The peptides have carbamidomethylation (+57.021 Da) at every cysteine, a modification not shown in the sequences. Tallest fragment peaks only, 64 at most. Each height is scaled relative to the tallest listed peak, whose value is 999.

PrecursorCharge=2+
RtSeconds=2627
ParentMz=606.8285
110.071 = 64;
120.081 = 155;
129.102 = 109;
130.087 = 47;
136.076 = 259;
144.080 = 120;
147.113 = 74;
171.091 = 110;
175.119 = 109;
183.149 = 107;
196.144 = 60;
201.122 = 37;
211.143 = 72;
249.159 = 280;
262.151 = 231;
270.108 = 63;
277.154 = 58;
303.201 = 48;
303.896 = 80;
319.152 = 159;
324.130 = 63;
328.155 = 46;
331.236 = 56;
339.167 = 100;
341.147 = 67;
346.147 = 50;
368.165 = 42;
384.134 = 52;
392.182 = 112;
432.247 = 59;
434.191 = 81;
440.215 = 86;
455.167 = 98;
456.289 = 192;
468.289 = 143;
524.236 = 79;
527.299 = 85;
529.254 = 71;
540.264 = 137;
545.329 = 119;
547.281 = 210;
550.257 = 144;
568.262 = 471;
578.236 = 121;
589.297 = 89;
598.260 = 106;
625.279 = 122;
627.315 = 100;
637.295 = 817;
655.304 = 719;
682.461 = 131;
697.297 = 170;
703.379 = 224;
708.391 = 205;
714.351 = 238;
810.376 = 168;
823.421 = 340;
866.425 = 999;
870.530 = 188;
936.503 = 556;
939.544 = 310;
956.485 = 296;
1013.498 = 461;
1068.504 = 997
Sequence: YLIDYLEGVK (99%)
Elemental formula: C58H89N11O17
Mass error: -1.1 ppm
Explained intensity: 18%
Source protein: EF-hand domain-containing protein (PPAR00522_LOCUS10945, A0A7S0YGA8)
Protein positions: 46-55
Measured neutral mass: 1211.642 Da
Residues the ladder does not order: Y1-L2, G8-V9
Assigned peaks: 147.113 [y1+], 303.201 [y3+], 432.247 [y4+], 545.329 [y5+], 708.391 [y6+], 823.421 [y7+], 936.503 [y8+], 277.154 [b2+], 129.102 [y1-H2O+], 130.087 [y1-NH3+], 249.159 [a2+], 136.076 [Y immonium]

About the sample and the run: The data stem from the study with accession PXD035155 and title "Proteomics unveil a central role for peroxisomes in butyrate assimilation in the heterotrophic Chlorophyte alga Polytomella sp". The sample originates from Polytomella sp. SAG 198.80. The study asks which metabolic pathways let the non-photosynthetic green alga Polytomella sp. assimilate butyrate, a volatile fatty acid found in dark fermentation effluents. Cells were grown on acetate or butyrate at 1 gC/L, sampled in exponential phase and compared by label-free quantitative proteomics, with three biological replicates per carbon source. Conditions of this sample: strain: SAG 198.80; material: cells; medium: HBP medium with butyrate (1 gC/L); time: exponential growth phase. Digestion: trypsin. The mass spectrometer used for acquisition was Q Exactive HF.